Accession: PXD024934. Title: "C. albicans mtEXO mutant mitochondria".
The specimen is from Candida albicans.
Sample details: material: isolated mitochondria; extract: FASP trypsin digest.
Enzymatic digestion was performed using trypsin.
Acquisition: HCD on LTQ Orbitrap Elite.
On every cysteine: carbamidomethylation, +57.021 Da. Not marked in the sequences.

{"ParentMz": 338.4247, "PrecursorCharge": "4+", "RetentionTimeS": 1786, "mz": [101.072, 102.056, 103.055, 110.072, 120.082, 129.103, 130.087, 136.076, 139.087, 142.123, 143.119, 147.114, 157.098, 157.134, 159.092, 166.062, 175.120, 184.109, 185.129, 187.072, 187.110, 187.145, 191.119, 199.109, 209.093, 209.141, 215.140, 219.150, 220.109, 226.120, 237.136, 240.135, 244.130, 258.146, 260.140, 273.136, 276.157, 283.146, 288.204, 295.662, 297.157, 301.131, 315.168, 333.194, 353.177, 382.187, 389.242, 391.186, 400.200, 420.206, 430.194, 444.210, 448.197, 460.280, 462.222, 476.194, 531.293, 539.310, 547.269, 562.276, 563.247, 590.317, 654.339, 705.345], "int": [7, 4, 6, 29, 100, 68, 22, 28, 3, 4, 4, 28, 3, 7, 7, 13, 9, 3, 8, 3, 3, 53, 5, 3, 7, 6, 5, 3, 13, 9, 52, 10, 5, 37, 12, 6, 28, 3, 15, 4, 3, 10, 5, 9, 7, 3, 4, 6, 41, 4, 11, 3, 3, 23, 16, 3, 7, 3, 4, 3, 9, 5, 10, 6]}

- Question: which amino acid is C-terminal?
  K, lysine.

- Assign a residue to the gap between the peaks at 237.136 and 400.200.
  Subtraction gives 163.064, which matches the residue mass of tyrosine (Y) (163.063).

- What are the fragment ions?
  147.114 y(1)+ | 276.157 y(2)+ | 391.186 y(3)+ | 462.222 y(4)+ | 590.317 y(5)+ | 295.662 y(5)++ | 705.345 y(6)+ | 353.177 y(6)++ | 237.136 b(2)+ | 400.200 b(3)+ | 547.269 b(4)+ | 297.157 b(7)+++ | 129.103 y(1)-H2O+ | 130.087 y(1)-NH3+ | 258.146 y(2)-H2O+ | 444.210 y(4)-H2O+ | 382.187 b(3)-H2O+ | 209.141 a(2)+ | 187.072 AD internal | 244.130 DK internal | 273.136 HY-CO internal | 301.131 HY internal | 315.168 DKA internal | 430.194 DKAD internal | 448.197 HYF internal | 102.056 imm. E | 110.072 imm. H | 120.082 imm. F | 136.076 imm. Y

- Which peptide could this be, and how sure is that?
  VHYFVDKADEK
Probability: 99%

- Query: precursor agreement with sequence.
  We calculate m/z 338.4227, so the error is +6.0 ppm.

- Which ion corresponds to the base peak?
  m/z 120.082 is due to imm. F, that is, the immonium ion of phenylalanine.

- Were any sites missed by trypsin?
  The chain stayed uncut after K7, which makes 1.

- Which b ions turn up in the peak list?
  b2, b3, b4 and b7.